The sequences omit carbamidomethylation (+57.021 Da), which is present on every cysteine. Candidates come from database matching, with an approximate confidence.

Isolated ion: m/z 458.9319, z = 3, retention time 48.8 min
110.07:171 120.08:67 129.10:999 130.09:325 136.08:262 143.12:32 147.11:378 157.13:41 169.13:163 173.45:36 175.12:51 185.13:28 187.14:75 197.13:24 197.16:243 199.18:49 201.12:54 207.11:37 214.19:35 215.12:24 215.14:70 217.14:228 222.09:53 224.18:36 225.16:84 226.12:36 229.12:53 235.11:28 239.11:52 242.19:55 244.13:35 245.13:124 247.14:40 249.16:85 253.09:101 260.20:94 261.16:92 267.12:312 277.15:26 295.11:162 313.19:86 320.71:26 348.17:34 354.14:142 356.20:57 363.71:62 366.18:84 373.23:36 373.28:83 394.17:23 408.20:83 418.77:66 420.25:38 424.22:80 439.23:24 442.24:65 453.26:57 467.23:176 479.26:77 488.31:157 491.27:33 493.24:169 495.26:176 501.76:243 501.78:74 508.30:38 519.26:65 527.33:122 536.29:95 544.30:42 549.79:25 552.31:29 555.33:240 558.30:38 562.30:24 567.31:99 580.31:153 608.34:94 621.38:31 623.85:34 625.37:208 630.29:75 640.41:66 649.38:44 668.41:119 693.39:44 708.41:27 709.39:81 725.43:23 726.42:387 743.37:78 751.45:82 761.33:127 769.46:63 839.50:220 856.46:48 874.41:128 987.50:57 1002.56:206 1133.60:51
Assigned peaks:
110.07: imm(H)
129.10: y1-H2O+
130.09: y1-NH3+
136.08: imm(Y)
147.11: y1+
187.14: y3++
197.13: int IT-H2O
201.12: int DL-CO
214.19: a2+
215.14: int IT
217.14: int IM-CO
224.18: b2-H2O+
225.16: b2-NH3+
229.12: int DL
239.11: int TH
242.19: b2+
245.13: int IM
249.16: int YI-CO
253.09: int HD
260.20: y2+
267.12: int MY-CO
277.15: int YI
295.11: int MY
313.19: y5++
354.14: int THD
356.20: b3-NH3+
363.71: y6++
366.18: int HDL
373.23: b3+
373.28: y3+
408.20: int IMY
420.25: y7++
453.26: precursor-NH3+++
467.23: int ITHD
479.26: int HDLL
488.31: y4+
493.24: b8-NH3++
501.76: b8++
501.78: y8++
508.30: a4+
519.26: b4-NH3+
536.29: b4+
549.79: b9-NH3++
558.30: b9++
567.31: y9++
608.34: y5-NH3+
621.38: a5+
623.85: y10++
625.37: y5+
649.38: b5+
708.41: y6-H2O+
709.39: y6-NH3+
726.42: y6+
839.50: y7+
1002.56: y8+
1133.60: y9+
Proposed peptide: KIMYITHDLLK
P(correct): 99%
Modifications: none
Calculated mass: 1373.7741 Da
Share of listed intensity explained: 70%
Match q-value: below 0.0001
Observed mass: 1373.774 Da

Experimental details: Species listed for the study: Sulfurospirillum multivorans and Sulfurospirillum cavolei NBRC 109482. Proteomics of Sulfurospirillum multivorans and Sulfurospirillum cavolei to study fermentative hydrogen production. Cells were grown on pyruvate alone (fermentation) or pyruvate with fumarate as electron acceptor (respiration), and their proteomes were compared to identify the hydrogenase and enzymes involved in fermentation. Recorded for this sample: material: cells; extract: crude extract, short SDS gel cleanup. Proteolysis was carried out with trypsin. Precursors were fragmented using HCD; instrument: Orbitrap Fusion.